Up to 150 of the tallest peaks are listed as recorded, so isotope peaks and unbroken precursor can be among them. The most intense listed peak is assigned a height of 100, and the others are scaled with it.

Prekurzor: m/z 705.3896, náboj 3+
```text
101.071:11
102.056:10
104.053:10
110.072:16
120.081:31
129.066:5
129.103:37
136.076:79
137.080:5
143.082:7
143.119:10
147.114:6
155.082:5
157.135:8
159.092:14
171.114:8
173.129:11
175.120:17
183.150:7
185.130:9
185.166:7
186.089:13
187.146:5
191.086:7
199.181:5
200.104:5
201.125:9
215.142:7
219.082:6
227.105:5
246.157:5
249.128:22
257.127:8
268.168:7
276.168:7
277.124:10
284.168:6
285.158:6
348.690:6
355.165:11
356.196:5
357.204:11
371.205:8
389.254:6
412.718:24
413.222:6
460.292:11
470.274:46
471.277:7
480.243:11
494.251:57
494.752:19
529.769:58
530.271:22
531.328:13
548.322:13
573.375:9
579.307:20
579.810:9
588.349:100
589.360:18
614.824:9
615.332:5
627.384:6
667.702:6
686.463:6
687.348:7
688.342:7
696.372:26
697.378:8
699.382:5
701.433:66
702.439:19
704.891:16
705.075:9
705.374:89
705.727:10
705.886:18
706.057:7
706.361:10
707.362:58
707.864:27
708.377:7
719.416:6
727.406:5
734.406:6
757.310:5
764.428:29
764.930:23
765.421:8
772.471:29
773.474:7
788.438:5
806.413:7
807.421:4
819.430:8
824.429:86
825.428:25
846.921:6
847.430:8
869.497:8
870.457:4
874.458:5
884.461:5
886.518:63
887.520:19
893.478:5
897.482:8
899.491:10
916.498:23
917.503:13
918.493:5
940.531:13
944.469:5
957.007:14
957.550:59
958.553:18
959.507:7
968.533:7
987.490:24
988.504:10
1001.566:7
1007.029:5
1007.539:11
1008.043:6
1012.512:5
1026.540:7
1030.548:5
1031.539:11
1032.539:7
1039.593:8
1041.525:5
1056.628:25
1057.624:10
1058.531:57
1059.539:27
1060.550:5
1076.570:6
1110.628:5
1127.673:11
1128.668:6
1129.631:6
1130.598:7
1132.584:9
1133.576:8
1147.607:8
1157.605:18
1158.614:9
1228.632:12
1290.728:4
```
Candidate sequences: {"RVDVPEQYAVANAIGAALTR": "very high"}
Chemical formula: C92H152N28O29
Calculated monoisotopic mass: 2113.1280 Da
Error: +9.0 ppm
Backbone bonds with an ion: 17 of 19
Taxon: Nitratidesulfovibrio vulgaris
Observed mass: 2113.147 Da
What each peak is: 175.120 y1, 276.168 y2, 389.254 y3, 460.292 y4, 531.328 y5, 588.349 y6, 701.433 y7, 772.471 y8, 886.518 y9, 957.550 y10, 1056.628 y11, 1290.728 y13, 371.205 b3, 470.274 b4, 284.168 b5(2+), 696.372 b6, 348.690 b6(2+), 824.429 b7, 412.718 b7(2+), 987.490 b8, 494.251 b8(2+), 1058.531 b9, 529.769 b9(2+), 1157.605 b10, 579.307 b10(2+), 1228.632 b11, 614.824 b11(2+), 707.362 b13(2+), 869.497 y9-NH3, 940.531 y10-NH3, 1039.593 y11-NH3, 1110.628 y12-NH3, 120.081 b2-NH3(2+), 806.413 b7-H2O, 819.430 b16-NH3(2+), 699.382 precursor-H2O(3+), 129.066 int GA, 143.082 int AA, 143.119 int AV-CO, 157.135 int AI-CO, 171.114 int AV, 185.130 int AI, 186.089 int AN, 187.146 int LT-CO, 200.104 int GAA, 215.142 int LT, 227.105 int PE, 257.127 int ANA, 285.158 int VAN, 355.165 int PEQ, 356.196 int AVAN, 101.071 Imm-Q, 102.056 Imm-E, 136.076 Imm-Y, 137.080 Imm-Y+i, 413.222 b7(2+)+i, 471.277 b4+i, 494.752 b8(2+)+i, 530.271 b9(2+)+i, 579.810 b10(2+)+i, 697.378 b6+i, 702.439 y7+i, 707.864 b13(2+)+i, 773.474 y8+i, 807.421 b7-H2O+i, 825.428 b7+i, 887.520 y9+i, 958.553 y10+i, 1057.624 y11+i, 1059.539 b9+i, 1060.550 b9+2i, 1158.614 b10+i

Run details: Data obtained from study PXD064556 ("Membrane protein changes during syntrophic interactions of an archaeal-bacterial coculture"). Organisms in this study: Nitratidesulfovibrio vulgaris str. Hildenborough and Methanococcus maripaludis S2. Sample details: material: whole cells; medium: CCMA medium, anaerobic, 37 °C; time: stationary phase. Cleaved with trypsin. Run on Orbitrap Exploris 480, fragmented with HCD.